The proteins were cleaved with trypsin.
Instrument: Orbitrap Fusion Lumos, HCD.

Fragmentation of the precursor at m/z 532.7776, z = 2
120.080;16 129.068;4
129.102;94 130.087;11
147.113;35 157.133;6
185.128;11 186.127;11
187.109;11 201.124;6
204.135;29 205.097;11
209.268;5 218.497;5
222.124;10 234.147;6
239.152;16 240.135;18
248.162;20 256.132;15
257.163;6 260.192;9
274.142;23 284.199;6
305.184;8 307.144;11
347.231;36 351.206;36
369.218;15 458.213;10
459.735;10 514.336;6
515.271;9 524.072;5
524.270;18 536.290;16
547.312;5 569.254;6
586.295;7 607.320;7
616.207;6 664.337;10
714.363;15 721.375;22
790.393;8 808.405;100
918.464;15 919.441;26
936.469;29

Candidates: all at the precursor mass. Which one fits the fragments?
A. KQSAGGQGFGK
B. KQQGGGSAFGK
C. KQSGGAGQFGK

C = KQSGGAGQFGK. The counts of b and y ions that match are 9 for A, 7 for B and 12 for C.

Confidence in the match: 99%
Marked peaks: 147.113 [y1 +K]; 204.135 [y2 +G]; 351.206 [y3 +F]; 536.290 [y5 +GQ]; 607.320 [y6 +A]; 664.337 [y7 +G]; 721.375 [y8 +G]; 808.405 [y9 +S]; 936.469 [y10 +Q]; 257.163 [b2 +KQ]; 586.295 [b7]; 714.363 [b8 +Q]; 918.464 [b10 +FG]; 459.735 [b10++]; 129.102 [y1-H2O]; 130.087 [y1-NH3]; 186.127 [y2-H2O]; 187.109 [y2-NH3]; 790.393 [y9-H2O]; 919.441 [y10-NH3]; 239.152 [b2-H2O]; 240.135 [b2-NH3]; 256.132 [b6-H2O++]; 524.270 [prec-NH3++]; 129.068 [int GA]; 120.080 [immonium F]